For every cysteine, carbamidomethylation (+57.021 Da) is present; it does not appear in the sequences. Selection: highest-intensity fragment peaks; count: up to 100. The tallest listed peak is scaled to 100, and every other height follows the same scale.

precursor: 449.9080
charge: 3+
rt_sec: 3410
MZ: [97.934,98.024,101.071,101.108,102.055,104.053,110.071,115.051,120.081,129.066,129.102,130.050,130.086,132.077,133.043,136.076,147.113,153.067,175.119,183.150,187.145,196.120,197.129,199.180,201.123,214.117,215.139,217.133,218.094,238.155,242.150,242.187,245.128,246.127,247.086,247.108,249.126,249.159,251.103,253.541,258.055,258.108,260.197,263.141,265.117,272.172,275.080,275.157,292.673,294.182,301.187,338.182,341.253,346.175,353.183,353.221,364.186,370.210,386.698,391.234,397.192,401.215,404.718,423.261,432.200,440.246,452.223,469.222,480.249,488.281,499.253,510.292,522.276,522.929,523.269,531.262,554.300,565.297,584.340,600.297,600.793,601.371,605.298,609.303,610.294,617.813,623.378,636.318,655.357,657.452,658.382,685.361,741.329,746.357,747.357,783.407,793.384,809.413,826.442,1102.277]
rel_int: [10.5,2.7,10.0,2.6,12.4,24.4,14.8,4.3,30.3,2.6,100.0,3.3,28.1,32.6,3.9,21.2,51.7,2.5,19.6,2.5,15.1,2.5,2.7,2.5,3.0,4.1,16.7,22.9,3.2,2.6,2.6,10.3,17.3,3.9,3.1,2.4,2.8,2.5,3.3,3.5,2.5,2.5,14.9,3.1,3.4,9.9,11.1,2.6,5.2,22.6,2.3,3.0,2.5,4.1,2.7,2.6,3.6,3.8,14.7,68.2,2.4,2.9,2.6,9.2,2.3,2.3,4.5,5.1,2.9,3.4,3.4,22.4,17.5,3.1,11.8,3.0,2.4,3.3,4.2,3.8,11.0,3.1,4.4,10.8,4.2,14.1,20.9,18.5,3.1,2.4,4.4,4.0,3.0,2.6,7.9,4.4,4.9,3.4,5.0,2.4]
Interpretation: IKVNEQNMPFK - 99%
Formula: C60H98N16O17S
Calculated mass: 1346.7017 Da
Share of listed intensity explained: 48%
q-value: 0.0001
Protein: Myophilin-like protein (NEMVEDRAFT_v1g203298, A7RWR1)
Protein positions: 73-83
What each peak is: {"Imm-Q": 101.07, "Imm-K": 101.11, "Imm-E": 102.06, "Imm-M": 104.05, "Imm-F": 120.08, "y1-H2O": 129.10, "y1-NH3": 130.09, "y1": 147.11, "y3^2": 196.12, "b2": 242.19, "b5^2": 292.67, "y2": 294.18, "b3": 341.25, "y3": 391.23, "b7-H2O^2": 404.72, "y4": 522.28, "b5": 584.34, "y10-NH3^2": 609.30, "y10^2": 617.81, "y5": 636.32, "y6-NH3": 747.36, "b7-NH3": 809.41, "b7": 826.44}

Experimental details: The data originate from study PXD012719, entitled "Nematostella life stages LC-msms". In terms of species, the sample is from Nematostella vectensis. Cleaved with trypsin. The measurements used Q Exactive as the mass spectrometer and HCD for fragmentation.